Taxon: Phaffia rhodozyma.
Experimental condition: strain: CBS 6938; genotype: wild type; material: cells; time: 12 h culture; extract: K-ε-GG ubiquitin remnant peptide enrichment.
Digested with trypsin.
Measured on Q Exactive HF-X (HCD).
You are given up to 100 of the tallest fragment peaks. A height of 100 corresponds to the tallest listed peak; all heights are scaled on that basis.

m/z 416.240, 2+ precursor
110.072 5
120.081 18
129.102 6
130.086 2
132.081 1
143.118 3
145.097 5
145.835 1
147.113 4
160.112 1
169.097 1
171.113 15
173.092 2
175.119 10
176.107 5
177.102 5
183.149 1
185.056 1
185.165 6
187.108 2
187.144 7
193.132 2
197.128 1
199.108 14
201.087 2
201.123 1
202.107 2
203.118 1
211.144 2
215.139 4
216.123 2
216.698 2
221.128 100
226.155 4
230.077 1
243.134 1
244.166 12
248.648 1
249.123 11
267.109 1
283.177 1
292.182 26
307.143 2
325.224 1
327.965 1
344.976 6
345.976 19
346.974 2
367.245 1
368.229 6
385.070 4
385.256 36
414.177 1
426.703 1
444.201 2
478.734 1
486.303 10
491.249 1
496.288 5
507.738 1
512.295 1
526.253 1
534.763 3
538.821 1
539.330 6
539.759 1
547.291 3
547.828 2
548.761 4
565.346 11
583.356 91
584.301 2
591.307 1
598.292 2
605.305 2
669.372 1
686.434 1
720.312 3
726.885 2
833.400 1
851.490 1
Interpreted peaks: y1 +R = 175.119, y3 +PL = 385.256, y4 +T = 486.303, y5 +P = 583.356, y5^2 = 292.182, b2 +TF = 249.123, y3-H2O = 367.245, y3-NH3 = 368.229, y5-H2O = 565.346, y5-H2O^2 = 283.177, a2 = 221.128, internal PT-CO = 171.113, internal PL-CO = 183.149, internal PT = 199.108, internal PL = 211.144, F immonium = 120.081
Plausible peptides:
1. TFPTPLR (more likely than not, 80%)
Measured neutral mass: 830.465 Da